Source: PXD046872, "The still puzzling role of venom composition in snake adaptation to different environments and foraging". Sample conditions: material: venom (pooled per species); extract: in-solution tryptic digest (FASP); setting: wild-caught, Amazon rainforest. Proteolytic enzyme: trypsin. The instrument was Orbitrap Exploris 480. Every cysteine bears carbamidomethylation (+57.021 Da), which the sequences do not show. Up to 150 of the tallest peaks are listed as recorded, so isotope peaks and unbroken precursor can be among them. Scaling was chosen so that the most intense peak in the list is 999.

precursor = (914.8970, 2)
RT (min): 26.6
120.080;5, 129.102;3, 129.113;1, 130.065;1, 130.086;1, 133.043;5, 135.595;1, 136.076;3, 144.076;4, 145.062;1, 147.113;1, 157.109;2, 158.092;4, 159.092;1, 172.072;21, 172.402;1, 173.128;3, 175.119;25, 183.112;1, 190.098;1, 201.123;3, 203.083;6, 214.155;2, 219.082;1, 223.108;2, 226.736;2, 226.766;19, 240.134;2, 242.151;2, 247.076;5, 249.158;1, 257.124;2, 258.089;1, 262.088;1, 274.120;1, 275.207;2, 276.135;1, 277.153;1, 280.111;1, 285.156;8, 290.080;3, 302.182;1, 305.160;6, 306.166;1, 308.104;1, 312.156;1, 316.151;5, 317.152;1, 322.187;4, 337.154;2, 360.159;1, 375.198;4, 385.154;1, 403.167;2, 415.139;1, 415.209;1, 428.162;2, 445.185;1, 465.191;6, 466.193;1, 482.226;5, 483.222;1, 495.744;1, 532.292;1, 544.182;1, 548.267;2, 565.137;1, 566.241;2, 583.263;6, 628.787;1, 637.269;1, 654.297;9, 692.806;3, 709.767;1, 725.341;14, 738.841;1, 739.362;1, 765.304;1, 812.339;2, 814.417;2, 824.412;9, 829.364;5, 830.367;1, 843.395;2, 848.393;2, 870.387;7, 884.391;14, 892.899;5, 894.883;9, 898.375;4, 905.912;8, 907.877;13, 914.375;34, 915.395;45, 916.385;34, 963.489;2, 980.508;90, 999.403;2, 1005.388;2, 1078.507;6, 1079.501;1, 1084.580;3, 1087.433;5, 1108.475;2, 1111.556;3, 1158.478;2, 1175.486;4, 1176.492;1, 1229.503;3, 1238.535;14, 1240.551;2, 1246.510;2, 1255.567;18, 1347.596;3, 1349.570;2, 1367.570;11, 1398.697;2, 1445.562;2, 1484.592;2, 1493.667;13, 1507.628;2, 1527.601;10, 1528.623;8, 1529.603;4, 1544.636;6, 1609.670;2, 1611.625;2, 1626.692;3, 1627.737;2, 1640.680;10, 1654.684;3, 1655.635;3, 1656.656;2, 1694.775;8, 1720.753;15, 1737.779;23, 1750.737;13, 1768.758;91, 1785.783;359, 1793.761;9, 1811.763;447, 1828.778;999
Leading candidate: [+43.0058]-QICECDRVAATCFR, 0.40
Neutral mass: 1827.779 Da
Peak labels:
1828.778  precursor
980.508  y8
175.119  y1
172.072  b1
1255.567  y10
725.341  y6
1238.535  y10-17
1527.601  y12-17
824.412  y7
654.297  y5
285.156  b2
465.191  y3-17
305.160  y2-17
583.263  y4
1544.636  y12
1078.507  y9-17
829.364  y13^2
133.043  immonium C(cam)
120.080  immonium F
1087.433  b8-17
1175.486  b9
158.092  y1-17
144.076  a1
322.187  y2
692.806  y11^2
1626.692  a13
1654.684  b13
1229.503  b10-17
566.241  y4-17
428.162  b3-17
1005.388  b7
548.267  y9^2
963.489  y8-17
157.109  y1-18
445.185  b3
129.113  immonium R
1079.501  y9-17 M+1
1176.492  b9 M+1
466.193  y3-17 M+1
306.166  y2-17 M+1